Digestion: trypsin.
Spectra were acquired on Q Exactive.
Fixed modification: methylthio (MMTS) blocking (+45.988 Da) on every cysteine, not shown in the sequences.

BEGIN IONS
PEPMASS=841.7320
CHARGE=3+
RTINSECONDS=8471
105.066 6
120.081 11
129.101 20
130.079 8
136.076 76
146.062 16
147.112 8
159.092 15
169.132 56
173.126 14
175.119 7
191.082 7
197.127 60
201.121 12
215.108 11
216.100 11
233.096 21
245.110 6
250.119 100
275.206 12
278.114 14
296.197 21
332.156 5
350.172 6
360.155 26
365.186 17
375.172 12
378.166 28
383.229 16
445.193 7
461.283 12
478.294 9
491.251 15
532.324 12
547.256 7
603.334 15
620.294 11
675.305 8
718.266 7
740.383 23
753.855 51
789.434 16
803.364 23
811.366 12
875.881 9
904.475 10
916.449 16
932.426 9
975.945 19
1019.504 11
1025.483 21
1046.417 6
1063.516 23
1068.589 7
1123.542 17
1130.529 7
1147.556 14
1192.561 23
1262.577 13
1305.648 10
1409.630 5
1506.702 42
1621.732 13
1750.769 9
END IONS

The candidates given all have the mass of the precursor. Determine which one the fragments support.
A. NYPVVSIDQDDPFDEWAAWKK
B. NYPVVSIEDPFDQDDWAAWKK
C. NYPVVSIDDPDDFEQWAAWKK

Option B: NYPVVSIEDPFDQDDWAAWKK. Totals of matched b and y ions: 13 for A, 22 for B and 13 for C.

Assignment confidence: 0.99
Fragment annotation: a2 250.119, imm Y 136.076, int PV 197.127, int PV-28 169.132, y12^2+ 753.855, y12 1506.702, int DPF 360.155, y17^2+ 1025.483, int PVV 296.197, y1-18 129.101, y16^2+ 975.945, y19^2+ 1123.542, y6 789.434, int PVVS 383.229, imm W 159.092, b2 278.114, y9 1147.556, y13 1621.732, y10 1262.577, y2 275.206, b3 375.172, y3 461.283, y4 532.324, y13^2+ 811.366, imm F 120.081, y8 1019.504, y7 904.475, y14 1750.769, y15^2+ 932.426, y14^2+ 875.881, y1 147.112, int PFDQDD 718.266, int SIED 445.193, y9-17 1130.529, y11 1409.630